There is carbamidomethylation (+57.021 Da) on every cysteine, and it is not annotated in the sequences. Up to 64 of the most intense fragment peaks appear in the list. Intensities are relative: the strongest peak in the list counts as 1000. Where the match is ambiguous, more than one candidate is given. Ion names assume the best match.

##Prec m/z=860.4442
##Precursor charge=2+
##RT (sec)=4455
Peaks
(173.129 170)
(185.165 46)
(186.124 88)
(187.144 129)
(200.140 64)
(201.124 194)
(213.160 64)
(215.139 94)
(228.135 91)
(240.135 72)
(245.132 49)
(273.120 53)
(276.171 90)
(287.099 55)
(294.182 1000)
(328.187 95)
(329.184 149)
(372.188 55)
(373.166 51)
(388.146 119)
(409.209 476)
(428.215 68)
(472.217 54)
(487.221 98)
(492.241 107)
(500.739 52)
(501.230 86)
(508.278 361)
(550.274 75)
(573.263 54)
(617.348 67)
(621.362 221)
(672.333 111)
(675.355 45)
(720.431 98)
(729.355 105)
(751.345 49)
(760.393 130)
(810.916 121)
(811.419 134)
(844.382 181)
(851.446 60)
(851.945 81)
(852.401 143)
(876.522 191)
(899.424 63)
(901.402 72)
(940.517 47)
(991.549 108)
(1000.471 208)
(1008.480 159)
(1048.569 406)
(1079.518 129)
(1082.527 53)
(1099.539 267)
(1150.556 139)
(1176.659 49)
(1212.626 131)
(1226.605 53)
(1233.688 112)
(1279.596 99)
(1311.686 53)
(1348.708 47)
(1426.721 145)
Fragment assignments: 294.182 (y2); 409.209 (y3); 508.278 (y4); 621.362 (y5); 720.431 (y6); 876.522 (y8); 991.549 (y9); 1048.569 (y10); 1176.659 (y11); 1233.688 (y12); 617.348 (y12^2); 1348.708 (y13); 760.393 (y15^2); 810.916 (y16^2); 201.124 (b2); 372.188 (b4); 672.333 (b7); 729.355 (b8); 844.382 (b9); 901.402 (b10); 1000.471 (b11); 500.739 (b11^2); 1099.539 (b12); 550.274 (b12^2); 1212.626 (b13); 1311.686 (b14); 1426.721 (b15); 276.171 (y2-H2O); 240.135 (b3-H2O); 173.129 (a2); 851.446 (prec-H2O^2); 851.945 (prec-NH3^2); 185.165 (int VI-CO); 186.124 (int GK); 213.160 (int VI); 273.120 (int TGN); 287.099 (int GND); 328.187 (int IVD); 388.146 (int TGND); 811.419 (y16^2 isotope)
Candidate: VTGNDGKGN(deam)GVVIVDFK
Estimated probability: 0.90
Molecular formula: C75H122N20O26 | Calculated mass: 1718.8839 Da | Mass error: -5.9 ppm | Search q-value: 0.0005 | Measured neutral mass: 1718.874 Da

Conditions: The sample originates from Bombyx mori. Conditions of this sample: material: whole animal; time: egg, freshly laid (white); stage: egg. Enzymatic digestion was performed using trypsin. Fragment spectra were generated by HCD and measured on Orbitrap Exploris 480.